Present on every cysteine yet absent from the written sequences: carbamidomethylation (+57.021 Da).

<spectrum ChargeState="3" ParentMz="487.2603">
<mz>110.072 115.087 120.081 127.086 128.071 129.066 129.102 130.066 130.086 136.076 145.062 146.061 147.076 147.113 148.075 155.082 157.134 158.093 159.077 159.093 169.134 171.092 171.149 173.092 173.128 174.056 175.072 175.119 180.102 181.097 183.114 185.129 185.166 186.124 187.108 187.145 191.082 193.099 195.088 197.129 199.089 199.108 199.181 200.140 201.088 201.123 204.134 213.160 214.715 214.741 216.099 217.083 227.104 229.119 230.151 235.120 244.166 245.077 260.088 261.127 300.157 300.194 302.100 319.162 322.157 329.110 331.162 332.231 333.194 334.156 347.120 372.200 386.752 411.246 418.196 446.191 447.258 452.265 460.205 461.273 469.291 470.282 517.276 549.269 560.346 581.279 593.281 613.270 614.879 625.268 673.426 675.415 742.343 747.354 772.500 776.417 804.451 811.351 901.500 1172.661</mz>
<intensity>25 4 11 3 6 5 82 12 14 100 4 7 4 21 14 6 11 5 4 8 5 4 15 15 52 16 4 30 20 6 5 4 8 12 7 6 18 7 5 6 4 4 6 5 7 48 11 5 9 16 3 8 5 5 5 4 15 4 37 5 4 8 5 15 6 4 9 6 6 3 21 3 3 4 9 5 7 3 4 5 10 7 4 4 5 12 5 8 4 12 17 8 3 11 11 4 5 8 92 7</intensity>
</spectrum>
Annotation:
m/z 147.11: y1 +K
m/z 332.23: y3 +GK
m/z 461.27: y4 +E
m/z 804.45: y7 +ETI
m/z 901.50: y8 +P
m/z 201.12: b2 +IS
m/z 460.21: b5 +SGD
m/z 129.10: y1-H2O
m/z 130.09: y1-NH3
m/z 183.11: b2-H2O
m/z 173.13: a2
m/z 260.09: internal SGD
m/z 300.16: internal IEG
m/z 347.12: internal SSGD
ID: ISSGDVPETIEGKK (98%)
Chemical formula: C62H106N16O24; Calculated monoisotopic mass: 1458.7566 Da; Error: +1.7 ppm; Intensity explained: 34%; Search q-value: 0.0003; Precursor neutral mass: 1458.759 Da

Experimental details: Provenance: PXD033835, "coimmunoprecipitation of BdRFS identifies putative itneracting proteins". The sample analysed here came from Brachypodium distachyon. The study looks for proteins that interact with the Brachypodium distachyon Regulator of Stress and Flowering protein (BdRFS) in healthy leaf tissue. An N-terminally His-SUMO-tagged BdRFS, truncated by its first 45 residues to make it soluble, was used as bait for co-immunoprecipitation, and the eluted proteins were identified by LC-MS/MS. The sample: material: leaf; health: healthy; extract: co-immunoprecipitation eluate, in-gel trypsin digest. The digestion used trypsin. The peptides were measured on Q Exactive HF. These are deconvoluted peaks, so an ion of higher charge, the precursor included, can appear at its 1+ m/z.